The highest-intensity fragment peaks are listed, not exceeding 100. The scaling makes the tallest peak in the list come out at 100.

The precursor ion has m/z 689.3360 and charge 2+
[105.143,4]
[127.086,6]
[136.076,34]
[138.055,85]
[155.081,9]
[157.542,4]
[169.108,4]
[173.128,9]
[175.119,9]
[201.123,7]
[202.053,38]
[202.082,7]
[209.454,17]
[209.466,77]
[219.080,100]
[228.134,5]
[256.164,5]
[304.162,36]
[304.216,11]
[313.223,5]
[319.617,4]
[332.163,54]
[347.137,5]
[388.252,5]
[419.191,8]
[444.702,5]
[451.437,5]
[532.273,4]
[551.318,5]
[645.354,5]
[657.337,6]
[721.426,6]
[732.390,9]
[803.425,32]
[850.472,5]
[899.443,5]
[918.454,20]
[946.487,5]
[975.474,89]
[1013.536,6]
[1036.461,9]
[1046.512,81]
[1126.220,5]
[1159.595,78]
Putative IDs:
- AM(ox)LAGDASILDER: 0.99
Modified residues: oxidation on M2
Calculated monoisotopic mass: 1376.6606 Da
Error: -2.3 ppm
Backbone bonds with an ion: 11 of 12
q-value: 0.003
Taxon: Synechocystis sp.
Neutral mass: 1376.657 Da
Residues whose order the peaks leave open: A1-M2
Annotated peaks: y1 (175.119); y2 (304.162); y3 (419.191); y4 (532.273); y5 (645.354); y6 (732.390); y7 (803.425); y8 (918.454); y9 (975.474); y10 (1046.512); y11 (1159.595); b2 (219.080); b3 (332.163); b2-64 (155.081); parent-64^2 (657.337); internal SI-28 (173.128); internal SI (201.123)

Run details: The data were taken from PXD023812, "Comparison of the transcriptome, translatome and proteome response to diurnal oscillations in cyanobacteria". Species of origin: Synechocystis sp. PCC 6803 substr. GT-I. The sample: strain: PCC 6803 substrain GT-I; material: cells; medium: BG-11; setting: turbidostat photobioreactor, artificial day-night light regime, 7% CO2. For digestion, trypsin was used. Spectra were recorded on Q Exactive HF using HCD fragmentation.